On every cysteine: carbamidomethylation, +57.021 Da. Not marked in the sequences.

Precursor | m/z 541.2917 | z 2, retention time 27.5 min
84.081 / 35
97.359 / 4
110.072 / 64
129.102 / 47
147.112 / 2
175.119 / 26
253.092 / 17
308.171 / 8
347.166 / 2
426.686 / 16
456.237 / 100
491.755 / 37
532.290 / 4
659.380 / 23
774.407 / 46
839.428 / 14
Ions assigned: y1 +R = 175.119 | y3 +GD = 347.166 | y6 +ALK = 659.380 | y7 +D = 774.407 | y8++ +H = 456.237 | y9++ +A = 491.755 | b3 +VAH = 308.171 | int HD = 253.092 | imm. K-NH3 = 84.081 | imm. H = 110.072
First choice: VAHDALKGDR
Reliability: high, 99%
PTMs: none
Chemical formula: C45H76N16O15
Calculated monoisotopic mass: 1080.5676 Da
Bond coverage: 6 of 9
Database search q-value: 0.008
Protein match: DNA polymerase III subunit alpha (dnaEA, Q88MG5)
Residues: 1103-1112
Precursor neutral mass: 1080.569 Da

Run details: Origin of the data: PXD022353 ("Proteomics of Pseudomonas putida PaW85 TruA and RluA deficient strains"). The analysed material came from Pseudomonas putida KT2440. Recorded for this sample: strain: PaW85 (KT2440 isogenic); material: whole cells; genotype: rluA deletion; medium: M9 glucose + casamino acids; time: mid-log phase. The protein sample was treated with trypsin for digestion. Spectra from LTQ Orbitrap XL.